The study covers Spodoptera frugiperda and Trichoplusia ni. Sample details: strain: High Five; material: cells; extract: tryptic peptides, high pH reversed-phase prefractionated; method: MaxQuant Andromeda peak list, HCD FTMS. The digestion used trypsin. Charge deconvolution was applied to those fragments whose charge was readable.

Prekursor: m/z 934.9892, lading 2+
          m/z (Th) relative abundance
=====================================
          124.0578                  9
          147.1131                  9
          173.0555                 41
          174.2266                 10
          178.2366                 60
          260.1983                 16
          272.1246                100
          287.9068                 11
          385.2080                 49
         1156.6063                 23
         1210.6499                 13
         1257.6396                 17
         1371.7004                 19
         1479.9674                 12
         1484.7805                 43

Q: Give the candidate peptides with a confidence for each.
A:
- [+43.0058]-EVILNTGGTHSTLQDIK (probable)

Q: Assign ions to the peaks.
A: {"147.11": "y1 +K", "260.20": "y2 +I", "1156.61": "y11", "1257.64": "y12 +T", "1371.70": "y13 +N", "1484.78": "y14 +L", "173.06": "b1 +[+43.0058]-E", "272.12": "b2 +V", "385.21": "b3 +I"}

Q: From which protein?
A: Nuclear pore complex protein Nup160 (LOC113501404, A0A7E5WC87, Trichoplusia ni), residues 26 to 42.

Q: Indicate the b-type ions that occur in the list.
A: b1, b2 and b3.